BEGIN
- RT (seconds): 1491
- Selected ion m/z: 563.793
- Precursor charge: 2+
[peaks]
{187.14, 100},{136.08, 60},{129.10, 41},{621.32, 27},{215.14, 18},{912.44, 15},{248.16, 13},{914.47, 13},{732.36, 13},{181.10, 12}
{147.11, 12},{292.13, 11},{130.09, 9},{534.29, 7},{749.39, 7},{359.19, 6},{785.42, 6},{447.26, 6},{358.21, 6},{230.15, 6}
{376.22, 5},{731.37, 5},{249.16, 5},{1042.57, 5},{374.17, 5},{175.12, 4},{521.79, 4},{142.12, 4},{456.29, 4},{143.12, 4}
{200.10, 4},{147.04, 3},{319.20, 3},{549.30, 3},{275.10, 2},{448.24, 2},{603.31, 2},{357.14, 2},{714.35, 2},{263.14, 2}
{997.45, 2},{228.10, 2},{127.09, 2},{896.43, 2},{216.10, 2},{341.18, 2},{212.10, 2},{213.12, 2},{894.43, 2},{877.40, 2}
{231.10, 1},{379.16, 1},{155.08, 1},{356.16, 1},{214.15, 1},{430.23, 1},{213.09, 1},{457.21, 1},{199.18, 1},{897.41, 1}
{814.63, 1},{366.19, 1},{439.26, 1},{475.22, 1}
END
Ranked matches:
1. TLYQSSAQTK (prob. 0.99)
Explained intensity: 78%
Source protein: Lipoprotein (TDE_0732, Q73PR4)
Protein's organism: Treponema denticola
Measured neutral mass: 1125.571 Da
Identified fragments:
y1-H2O 129.10
y1-NH3 130.09
Imm-Y 136.08
y1 147.11
a2 187.14
internal-AQ 200.10
b2 215.14
internal-QS 216.10
y2-H2O 230.15
y2 248.16
internal-YQ 292.13
y3-H2O 358.21
y3-NH3 359.19
y7-H2O++ 366.19
internal-QSSA 374.17
y3 376.22
internal-YQS 379.16
y4-NH3 430.23
y4 447.26
y5 534.29
y6-H2O 603.31
y6 621.32
y7-H2O 731.37
y7-NH3 732.36
y7 749.39
y8-H2O 894.43
y8 912.44

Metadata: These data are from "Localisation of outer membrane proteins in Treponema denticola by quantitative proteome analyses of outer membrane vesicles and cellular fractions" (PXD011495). Organism of origin: Treponema denticola ATCC 35405. Conditions of this sample: strain: ATCC 35405. Protein cleavage by trypsin. Instrument: Q Exactive.